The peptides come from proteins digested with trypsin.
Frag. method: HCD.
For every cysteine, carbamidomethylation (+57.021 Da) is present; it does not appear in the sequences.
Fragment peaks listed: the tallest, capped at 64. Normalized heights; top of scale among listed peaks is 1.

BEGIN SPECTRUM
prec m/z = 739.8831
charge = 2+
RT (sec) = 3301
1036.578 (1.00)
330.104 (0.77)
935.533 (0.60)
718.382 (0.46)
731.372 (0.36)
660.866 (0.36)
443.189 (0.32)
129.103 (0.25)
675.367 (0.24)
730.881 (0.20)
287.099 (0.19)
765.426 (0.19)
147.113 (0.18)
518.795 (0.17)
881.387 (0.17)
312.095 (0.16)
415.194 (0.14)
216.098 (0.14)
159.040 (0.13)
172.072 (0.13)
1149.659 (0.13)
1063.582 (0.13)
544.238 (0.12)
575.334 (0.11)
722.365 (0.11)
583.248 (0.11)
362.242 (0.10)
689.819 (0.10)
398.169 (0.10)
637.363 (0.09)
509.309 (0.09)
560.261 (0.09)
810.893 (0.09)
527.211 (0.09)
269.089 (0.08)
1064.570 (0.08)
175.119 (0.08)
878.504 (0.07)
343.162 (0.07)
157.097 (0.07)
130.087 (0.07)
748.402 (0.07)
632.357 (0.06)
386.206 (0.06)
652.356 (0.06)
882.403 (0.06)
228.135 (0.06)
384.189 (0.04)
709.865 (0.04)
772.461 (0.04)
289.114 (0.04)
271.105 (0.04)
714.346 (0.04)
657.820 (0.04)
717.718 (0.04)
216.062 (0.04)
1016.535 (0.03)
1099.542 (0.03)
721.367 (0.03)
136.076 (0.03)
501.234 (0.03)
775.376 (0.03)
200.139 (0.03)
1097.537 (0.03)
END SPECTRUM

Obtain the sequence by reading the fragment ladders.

The uncharged mass of the precursor at m/z 739.8831 (2+) is 1477.752 Da.

Take water plus a proton (19.018) as the start and read the y series from the C-terminus:
y1 147.113: +128.095 = K
y3 362.242: +215.129 = perhaps K + S (order unknown)
y4 509.309: +147.067 = F
y5 637.363: +128.054 = Q
y6 765.426: +128.063 = Q
y7 878.504: +113.078 = L/I
y8 935.533: +57.029 = G
y9 1036.578: +101.045 = T
y10 1149.659: +113.081 = L/I
Going from the last y ion to the whole peptide (MH+): 329.10 = unidentified residues

b series from the N-terminal end, starting value H+ (1.007):
b1 159.040: +158.033 = D with the terminal +43.01
b2 216.062: +57.022 = G
b3 330.104: +114.042 = N
b4 443.189: +113.085 = L/I
b5 544.238: +101.049 = T
b7 714.346: +170.108 = perhaps A + V, or G + L/I (order unknown)

The steps fix (+43.01)-DGNLTGLQQF[215.129 Da]K, where a mass stands for residues that they leave open. Leu and Ile weigh the same, so both are written L.

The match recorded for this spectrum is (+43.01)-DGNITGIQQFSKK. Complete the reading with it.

215.129: SK, 215.127 by calculation
Calculated mass 1477.753 Da; observed 1477.752 Da.

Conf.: confident
Assigned peaks: 147.11 y1, 362.24 y3, 509.31 y4, 637.36 y5, 765.43 y6, 878.50 y7, 935.53 y8, 1036.58 y9, 518.80 y9(2+), 1149.66 y10, 575.33 y10(2+), 632.36 y11(2+), 660.87 y12(2+), 159.04 b1, 216.06 b2, 330.10 b3, 443.19 b4, 544.24 b5, 714.35 b7, 129.10 y1-18, 130.09 y1-17, 748.40 y6-17, 652.36 y12-17(2+), 312.10 b3-18, 527.21 b5-17, 583.25 b6-18, 657.82 b12-18(2+), 415.19 a4, 730.88 p-18(2+), 731.37 p-17(2+), 172.07 internal-GN, 200.14 internal-NI-28, 228.14 internal-NI, 386.21 internal-GNIT